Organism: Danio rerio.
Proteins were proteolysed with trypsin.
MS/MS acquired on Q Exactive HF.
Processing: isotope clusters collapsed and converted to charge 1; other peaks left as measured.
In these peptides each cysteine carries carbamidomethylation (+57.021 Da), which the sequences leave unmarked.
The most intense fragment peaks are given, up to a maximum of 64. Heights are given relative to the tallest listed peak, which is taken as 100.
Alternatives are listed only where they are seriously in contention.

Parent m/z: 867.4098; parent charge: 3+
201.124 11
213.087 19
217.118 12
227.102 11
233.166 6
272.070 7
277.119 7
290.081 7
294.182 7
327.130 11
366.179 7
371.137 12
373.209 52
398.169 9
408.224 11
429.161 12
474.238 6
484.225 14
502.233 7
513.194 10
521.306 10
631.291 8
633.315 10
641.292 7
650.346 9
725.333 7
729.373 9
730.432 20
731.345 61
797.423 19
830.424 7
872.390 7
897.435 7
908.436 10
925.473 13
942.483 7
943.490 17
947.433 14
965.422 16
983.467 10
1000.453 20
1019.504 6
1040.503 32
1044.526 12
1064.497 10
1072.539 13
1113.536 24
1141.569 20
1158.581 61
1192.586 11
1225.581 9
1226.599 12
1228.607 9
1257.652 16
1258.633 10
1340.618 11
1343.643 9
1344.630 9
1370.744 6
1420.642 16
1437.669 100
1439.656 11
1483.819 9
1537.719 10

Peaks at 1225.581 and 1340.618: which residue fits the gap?
Difference 115.037, in line with aspartate (D) (residue mass 115.027).

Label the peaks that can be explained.
294.182 y2 +FK
408.224 y3 +N
521.306 y4 +I
650.346 y5 +E
797.423 y6 +F
925.473 y7 +Q
1040.503 y8 +D
1225.581 y10 +NA
1340.618 y11 +D
1437.669 y12 +P
502.233 b5
965.422 b9
1064.497 b10 +V
633.315 y5-NH3
908.436 y7-NH3
1420.642 y12-NH3
371.137 b4-H2O
484.225 b5-H2O
631.291 b6-H2O
474.238 a5
327.130 int(PDN)
398.169 int(PDNA)
513.194 int(PDNAD)

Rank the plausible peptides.
EGMALFMQGVVPDNADQFEINFK (confidence 0.99)